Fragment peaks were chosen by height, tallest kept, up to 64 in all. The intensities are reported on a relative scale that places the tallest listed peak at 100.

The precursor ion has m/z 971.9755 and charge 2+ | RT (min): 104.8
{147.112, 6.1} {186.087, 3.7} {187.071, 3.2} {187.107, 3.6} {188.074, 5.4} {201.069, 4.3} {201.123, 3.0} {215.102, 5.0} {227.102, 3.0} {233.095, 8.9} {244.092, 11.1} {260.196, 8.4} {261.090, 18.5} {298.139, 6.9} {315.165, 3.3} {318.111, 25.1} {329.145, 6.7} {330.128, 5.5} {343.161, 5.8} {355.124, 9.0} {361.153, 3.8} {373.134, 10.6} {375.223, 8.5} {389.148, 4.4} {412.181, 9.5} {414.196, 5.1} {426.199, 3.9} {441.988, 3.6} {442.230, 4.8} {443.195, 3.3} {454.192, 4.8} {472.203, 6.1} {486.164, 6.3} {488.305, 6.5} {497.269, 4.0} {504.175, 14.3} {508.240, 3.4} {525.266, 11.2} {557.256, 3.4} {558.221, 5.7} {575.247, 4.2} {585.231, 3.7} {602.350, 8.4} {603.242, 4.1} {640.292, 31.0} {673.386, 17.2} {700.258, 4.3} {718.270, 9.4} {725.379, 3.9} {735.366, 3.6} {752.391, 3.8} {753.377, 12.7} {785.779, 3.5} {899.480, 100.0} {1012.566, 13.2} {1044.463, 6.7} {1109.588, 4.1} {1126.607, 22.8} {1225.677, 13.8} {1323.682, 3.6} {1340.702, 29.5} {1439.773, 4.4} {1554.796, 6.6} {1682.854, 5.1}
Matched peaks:
ion	m/z
y1	147.112
internal-AN	186.087
internal-EG	187.071
internal-DV-CO	187.107
internal-DV	215.102
internal-PE	227.102
a2	233.095
internal-GAD	244.092
y2	260.196
b2	261.090
internal-PEA	298.139
b3	318.111
internal-DVN	329.145
internal-DVD	330.128
internal-NID	343.161
a4	361.153
internal-EGAD	373.134
y3	375.223
b4	389.148
internal-PEAN	412.181
internal-ANID	414.196
internal-DVNL	442.230
b5-H2O	486.164
y4	488.305
b5	504.175
internal-PEANI	525.266
a6	575.247
b6-H2O	585.231
y5	602.350
b6	603.242
internal-PEANID	640.292
y6	673.386
b7-H2O	700.258
b7	718.270
y8	899.480
y9	1012.566
b10	1044.463
y10-NH3	1109.588
y10	1126.607
y11	1225.677
y12-NH3	1323.682
y12	1340.702
y13	1439.773
y14	1554.796
y16	1682.854
Rank 1: MEGADVDVNLPEANIDIK, secure, 99%
Modified residues: none
Molecular formula: C82H135N21O31S
Precursor error: +0.6 ppm
Taxon: Sparus aurata
Order not fixed by the main ion series: M1-E2, P11-E12

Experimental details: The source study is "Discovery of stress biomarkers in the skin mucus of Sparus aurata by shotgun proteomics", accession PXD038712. Sample origin: Sparus aurata. Conditions of this sample: material: skin mucus; treatment: hypoxia. Proteolytic enzyme: trypsin. Spectra from Q Exactive.